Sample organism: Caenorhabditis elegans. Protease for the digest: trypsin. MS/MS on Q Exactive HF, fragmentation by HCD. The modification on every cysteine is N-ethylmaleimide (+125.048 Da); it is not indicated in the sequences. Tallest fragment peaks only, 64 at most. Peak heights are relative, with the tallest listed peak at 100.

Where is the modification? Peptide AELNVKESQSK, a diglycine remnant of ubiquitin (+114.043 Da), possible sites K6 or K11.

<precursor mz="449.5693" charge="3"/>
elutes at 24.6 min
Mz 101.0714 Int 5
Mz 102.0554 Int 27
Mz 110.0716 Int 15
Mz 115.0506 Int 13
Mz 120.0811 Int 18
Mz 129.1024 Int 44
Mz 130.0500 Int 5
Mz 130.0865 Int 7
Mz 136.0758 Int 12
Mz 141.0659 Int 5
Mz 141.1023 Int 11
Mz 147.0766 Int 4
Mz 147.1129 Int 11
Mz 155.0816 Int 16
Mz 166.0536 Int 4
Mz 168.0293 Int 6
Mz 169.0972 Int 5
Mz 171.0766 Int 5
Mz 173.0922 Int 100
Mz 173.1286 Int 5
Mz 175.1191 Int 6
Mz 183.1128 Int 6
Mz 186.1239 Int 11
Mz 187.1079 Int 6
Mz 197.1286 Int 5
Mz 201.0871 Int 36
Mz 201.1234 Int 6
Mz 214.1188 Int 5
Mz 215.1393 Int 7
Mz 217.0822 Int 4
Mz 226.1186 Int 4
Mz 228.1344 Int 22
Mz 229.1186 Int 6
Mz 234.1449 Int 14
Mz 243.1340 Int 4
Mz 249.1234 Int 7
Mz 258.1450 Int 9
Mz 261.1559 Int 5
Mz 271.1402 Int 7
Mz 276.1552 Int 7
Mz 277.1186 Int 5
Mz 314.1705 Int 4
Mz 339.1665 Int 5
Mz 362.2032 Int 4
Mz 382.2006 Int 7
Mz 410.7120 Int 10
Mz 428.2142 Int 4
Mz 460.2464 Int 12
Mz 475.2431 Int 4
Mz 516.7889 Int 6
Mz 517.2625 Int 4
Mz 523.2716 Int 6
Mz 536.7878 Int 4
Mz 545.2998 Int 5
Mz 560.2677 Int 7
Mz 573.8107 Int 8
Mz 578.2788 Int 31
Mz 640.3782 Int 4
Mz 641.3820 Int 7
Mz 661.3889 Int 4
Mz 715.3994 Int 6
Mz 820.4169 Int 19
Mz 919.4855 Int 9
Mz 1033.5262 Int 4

The modified site is K6, giving AELNVK(gg)ESQSK. y1 at 147.1129, y2 at 234.1449 and y5 at 578.2788 will fit K6 but will not fit K11.

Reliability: very strong
Interpreted peaks:
ion	m/z
y1	147.11
y2	234.14
y3	362.20
y5	578.28
y6	820.42
y6^2+	410.71
y7	919.49
y7^2+	460.25
y8	1033.53
y8^2+	517.26
y9^2+	573.81
b2	201.09
b3	314.17
b4	428.21
y1-H2O	129.10
y1-NH3	130.09
y5-H2O	560.27
a2	173.09
int NV-CO	186.12
int NV	214.12
int EL-CO	215.14
int ES	217.08
int LN	228.13
int EL	243.13
imm(Q)	101.07
imm(E)	102.06